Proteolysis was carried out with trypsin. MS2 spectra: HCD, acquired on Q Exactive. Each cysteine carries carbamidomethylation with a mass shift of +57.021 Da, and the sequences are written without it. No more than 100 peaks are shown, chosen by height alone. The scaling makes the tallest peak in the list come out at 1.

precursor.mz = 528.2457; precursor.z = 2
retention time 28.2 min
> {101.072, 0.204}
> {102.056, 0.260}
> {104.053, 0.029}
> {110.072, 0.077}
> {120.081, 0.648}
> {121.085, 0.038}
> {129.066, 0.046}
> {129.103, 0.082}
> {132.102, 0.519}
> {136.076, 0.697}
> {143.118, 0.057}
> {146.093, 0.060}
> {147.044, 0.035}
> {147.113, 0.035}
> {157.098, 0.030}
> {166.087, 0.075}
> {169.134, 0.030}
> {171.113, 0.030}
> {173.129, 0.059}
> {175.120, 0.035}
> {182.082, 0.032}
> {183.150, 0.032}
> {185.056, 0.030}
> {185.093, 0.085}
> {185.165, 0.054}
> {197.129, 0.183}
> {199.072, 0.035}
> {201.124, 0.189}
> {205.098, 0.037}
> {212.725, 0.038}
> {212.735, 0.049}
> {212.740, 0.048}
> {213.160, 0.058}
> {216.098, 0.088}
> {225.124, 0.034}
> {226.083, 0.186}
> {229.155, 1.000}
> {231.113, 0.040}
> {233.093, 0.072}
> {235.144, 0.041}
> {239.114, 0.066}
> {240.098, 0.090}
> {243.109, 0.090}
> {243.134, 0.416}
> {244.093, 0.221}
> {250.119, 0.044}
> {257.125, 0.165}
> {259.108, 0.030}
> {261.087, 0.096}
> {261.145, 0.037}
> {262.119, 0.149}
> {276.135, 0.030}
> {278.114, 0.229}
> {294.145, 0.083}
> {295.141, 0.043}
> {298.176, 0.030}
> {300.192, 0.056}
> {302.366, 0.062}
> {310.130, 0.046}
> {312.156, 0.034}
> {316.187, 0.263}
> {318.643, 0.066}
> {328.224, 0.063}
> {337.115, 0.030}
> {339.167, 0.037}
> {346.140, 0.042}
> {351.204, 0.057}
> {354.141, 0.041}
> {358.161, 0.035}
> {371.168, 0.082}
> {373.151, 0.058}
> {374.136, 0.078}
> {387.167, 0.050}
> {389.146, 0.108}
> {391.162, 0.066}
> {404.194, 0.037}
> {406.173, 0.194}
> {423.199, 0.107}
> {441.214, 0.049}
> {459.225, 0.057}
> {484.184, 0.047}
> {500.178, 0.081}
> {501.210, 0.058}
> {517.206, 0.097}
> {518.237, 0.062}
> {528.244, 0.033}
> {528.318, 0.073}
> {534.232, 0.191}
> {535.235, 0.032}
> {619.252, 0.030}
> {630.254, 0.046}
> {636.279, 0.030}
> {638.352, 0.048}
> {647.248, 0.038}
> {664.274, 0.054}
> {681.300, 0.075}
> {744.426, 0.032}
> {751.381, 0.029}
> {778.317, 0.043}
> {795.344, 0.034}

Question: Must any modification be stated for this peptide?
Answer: Nope.

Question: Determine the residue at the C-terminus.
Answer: Leucine or isoleucine (L/I).

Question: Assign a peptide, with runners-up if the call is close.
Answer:
1. YNQQFNEL (99%)

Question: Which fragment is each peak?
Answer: 101.072 -> Imm-Q, 102.056 -> Imm-E, 120.081 -> Imm-F, 121.085 -> Imm-F iso1, 132.102 -> y1+, 136.076 -> Imm-Y, 243.134 -> y2-H2O+, 250.119 -> a2+, 261.087 -> b2-NH3+, 261.145 -> y2+, 278.114 -> b2+, 358.161 -> y3-NH3+, 371.168 -> int. NQQ, 373.151 -> int. FNE-H2O, 389.146 -> b3-NH3+, 391.162 -> int. FNE, 404.194 -> int. QQF, 406.173 -> b3+, 517.206 -> b4-NH3+, 518.237 -> int. NQQF, 528.244 -> p++, 534.232 -> b4+, 535.235 -> b4+ iso1, 664.274 -> b5-NH3+, 681.300 -> b5+, 778.317 -> b6-NH3+, 795.344 -> b6+

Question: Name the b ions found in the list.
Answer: b2, b3, b4, b5 and b6.